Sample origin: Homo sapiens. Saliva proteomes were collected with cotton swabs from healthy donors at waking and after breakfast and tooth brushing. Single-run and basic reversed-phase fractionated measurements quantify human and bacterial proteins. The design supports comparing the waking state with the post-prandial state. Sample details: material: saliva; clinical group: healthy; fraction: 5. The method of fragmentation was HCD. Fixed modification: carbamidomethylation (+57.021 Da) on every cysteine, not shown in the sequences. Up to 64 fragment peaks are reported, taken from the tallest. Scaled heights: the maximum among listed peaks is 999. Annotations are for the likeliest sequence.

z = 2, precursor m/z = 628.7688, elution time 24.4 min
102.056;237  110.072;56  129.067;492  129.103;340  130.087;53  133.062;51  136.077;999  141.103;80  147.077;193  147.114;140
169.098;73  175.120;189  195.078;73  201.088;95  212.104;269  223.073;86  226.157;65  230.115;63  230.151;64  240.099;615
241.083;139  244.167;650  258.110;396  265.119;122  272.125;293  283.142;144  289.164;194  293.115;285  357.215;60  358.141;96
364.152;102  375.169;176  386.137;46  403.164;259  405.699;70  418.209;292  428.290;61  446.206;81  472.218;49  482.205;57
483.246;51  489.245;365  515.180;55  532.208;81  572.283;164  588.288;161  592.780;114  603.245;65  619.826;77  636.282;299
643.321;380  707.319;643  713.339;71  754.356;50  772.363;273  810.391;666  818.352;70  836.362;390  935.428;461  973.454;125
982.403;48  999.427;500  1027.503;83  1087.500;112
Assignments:
133.062 → y1+
289.164 → y2+
418.209 → y3+
489.245 → y4+
636.282 → y5+
707.319 → y6+
836.362 → y7+
999.427 → y8+
258.110 → b2+
472.218 → y4-NH3+
572.283 → y5-CH4SO+
643.321 → y6-CH4SO+
772.363 → y7-CH4SO+
818.352 → y7-H2O+
935.428 → y8-CH4SO+
982.403 → y8-NH3+
240.099 → b2-H2O+
241.083 → b2-NH3+
403.164 → b3-H2O+
532.208 → b4-H2O+
603.245 → b5-H2O+
102.056 → a1+
230.115 → a2+
201.088 → internal EA
265.119 → internal YE-CO
293.115 → internal YE
364.152 → internal YEA
136.077 → Y immonium
Potential peptides:
1) EQYEAM[Oxidation]AERN (confidence 0.99)
Mods: oxidation on M6
Chemical formula: C50H77N15O21S
Monoisotopic mass: 1255.5139 Da
Precursor error: +7.3 ppm
Source protein: Keratin, type I cytoskeletal 13 (KRT13, P13646)
Residues: 279-288
Stretches of unproven order: E1-Q2